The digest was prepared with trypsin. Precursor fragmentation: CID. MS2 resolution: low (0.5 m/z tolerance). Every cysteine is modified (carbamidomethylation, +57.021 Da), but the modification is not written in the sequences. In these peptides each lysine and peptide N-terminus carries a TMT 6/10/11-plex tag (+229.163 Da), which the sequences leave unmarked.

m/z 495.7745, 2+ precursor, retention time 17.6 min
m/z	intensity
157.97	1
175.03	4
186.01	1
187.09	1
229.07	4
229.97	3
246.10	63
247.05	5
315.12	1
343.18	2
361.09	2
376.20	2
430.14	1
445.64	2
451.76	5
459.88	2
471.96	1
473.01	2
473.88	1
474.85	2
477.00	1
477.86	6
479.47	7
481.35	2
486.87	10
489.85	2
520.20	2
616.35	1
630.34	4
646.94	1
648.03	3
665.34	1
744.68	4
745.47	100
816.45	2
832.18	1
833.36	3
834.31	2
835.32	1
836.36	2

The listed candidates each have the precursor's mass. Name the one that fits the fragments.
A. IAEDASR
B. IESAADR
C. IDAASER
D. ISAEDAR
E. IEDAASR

D (ISAEDAR). b and y ions matched in the spectrum: 4 for A, 7 for B, 4 for C, 10 for D and 5 for E.

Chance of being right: 0.98
Explained peaks:
| m/z | ion |
|---|---|
| 175.03 | y1 |
| 246.10 | y2 |
| 361.09 | y3 |
| 630.34 | b4 |
| 745.47 | b5 |
| 816.45 | b6 |
| 229.07 | y2-NH3 |
| 486.87 | prec-H2O^2 |